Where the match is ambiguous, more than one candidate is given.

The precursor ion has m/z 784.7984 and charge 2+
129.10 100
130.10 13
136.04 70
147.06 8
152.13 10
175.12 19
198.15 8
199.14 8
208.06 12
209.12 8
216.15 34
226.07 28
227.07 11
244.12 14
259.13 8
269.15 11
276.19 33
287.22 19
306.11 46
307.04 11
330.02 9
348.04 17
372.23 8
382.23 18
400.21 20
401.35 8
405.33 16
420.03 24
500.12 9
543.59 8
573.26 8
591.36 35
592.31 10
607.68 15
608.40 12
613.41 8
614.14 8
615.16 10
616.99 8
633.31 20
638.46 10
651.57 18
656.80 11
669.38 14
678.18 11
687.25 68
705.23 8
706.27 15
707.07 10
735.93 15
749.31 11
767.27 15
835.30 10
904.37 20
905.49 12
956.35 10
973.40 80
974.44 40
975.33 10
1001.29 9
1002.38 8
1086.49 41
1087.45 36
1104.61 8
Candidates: {"ASKIS(+79.97)S(+79.97)EDGEETR": "99%"}
Formula: C55H95N17O32P2 | Calculated monoisotopic mass: 1567.5804 Da | Error: +1.2 ppm | Share of listed intensity explained: 24% | Species: Mus musculus | Observed mass: 1567.582 Da | Residues the ladder does not order: S2-K3, G9-E10
Peak assignments:
y5	591.36
y2	276.19
b4	400.21
y8-98	904.37
y1	175.12
b3	287.22
b4-18	382.23
y3	405.33
y6	706.27
prec-98^2	735.93
y8-98 M+1	905.49
y11-98^2	656.80
b3-18	269.15
y12^2	749.31
y7	835.30
y5 M+1	592.31
a4	372.23
y5-18	573.26
b4 M+1	401.35

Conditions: The sample material stems from Mus musculus. The experiment used Orbitrap Fusion Lumos as its mass spectrometer. Fragment tolerance: 0.5 m/z.